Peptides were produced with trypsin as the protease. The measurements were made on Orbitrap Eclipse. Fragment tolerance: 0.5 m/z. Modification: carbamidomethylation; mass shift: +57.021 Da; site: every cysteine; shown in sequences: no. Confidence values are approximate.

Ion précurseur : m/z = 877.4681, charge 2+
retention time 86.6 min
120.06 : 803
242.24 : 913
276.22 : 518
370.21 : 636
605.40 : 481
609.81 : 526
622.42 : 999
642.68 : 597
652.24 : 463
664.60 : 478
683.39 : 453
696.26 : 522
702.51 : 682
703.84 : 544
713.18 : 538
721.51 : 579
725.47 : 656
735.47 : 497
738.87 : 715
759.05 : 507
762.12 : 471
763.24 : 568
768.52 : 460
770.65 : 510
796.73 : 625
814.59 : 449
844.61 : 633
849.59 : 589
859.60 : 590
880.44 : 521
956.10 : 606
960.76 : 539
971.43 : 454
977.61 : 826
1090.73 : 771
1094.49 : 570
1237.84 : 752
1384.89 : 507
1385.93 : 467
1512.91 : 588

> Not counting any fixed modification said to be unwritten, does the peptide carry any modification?
No, none to report.

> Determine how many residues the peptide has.
14 residues.

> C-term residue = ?
Lysine, written K.

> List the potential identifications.
LQQFFIQQVFQAEK - 0.99

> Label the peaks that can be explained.
imm(F) at 120.06, b2 at 242.24, y2 at 276.22, b3 at 370.21, y5 at 622.42, y6 at 721.51, y7 at 849.59, y8 at 977.61, y9 at 1090.73, y10 at 1237.84, y11 at 1384.89, y11 iso1 at 1385.93, y12 at 1512.91